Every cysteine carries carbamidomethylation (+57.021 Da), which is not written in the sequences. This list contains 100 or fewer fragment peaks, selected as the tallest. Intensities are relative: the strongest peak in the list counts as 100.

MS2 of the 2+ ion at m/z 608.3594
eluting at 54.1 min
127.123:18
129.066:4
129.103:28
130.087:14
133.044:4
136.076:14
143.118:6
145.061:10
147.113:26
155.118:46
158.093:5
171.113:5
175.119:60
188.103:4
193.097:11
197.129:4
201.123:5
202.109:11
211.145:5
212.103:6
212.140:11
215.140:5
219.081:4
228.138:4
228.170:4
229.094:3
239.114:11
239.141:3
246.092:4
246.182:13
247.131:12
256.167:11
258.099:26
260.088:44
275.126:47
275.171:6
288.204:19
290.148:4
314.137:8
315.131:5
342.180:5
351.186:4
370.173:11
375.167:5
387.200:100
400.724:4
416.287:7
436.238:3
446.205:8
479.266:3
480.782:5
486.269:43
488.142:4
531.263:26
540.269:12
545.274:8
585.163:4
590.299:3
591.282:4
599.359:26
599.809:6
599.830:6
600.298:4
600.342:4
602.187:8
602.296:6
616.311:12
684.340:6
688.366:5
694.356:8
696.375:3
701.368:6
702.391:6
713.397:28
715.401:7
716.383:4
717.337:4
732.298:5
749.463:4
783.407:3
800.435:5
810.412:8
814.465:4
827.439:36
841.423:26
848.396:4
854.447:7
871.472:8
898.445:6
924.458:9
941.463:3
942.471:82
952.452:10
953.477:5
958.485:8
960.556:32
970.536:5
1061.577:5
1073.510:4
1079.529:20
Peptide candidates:
1) [Delta:H(2)C(2)]-KTPNYAVAVVK, fair
Neutral mass: 1214.704 Da
Fragment annotation: 127.123 (a1+); 129.103 (y1-H2O+); 130.087 (y1-NH3+); 136.076 (imm(Y)); 147.113 (y1+); 155.118 (b1+); 228.170 (a2+); 239.141 (b2-NH3+); 246.182 (y2+); 256.167 (b2+); 342.180 (b6-H2O++); 351.186 (b6++); 375.167 (int. PNY); 400.724 (b7++); 416.287 (y4+); 436.238 (b8++); 446.205 (int. PNYA); 480.782 (y9++); 545.274 (int. PNYAV); 599.359 (precursor-H2O++); 616.311 (int. PNYAVA); 684.340 (b6-NH3+); 701.368 (b6+); 749.463 (y7+); 783.407 (b7-NH3+); 800.435 (b7+); 854.447 (b8-NH3+); 871.472 (b8+); 960.556 (y9+); 970.536 (b9+)

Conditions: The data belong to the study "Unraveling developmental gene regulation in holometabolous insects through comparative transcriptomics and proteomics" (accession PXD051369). The sample is from Bombyx mori. Recorded for this sample: material: whole animal; time: pupa, day 3 post-pupation; stage: pupa. The digesting enzyme was trypsin. Which instrument and fragmentation? Orbitrap Exploris 480 and HCD.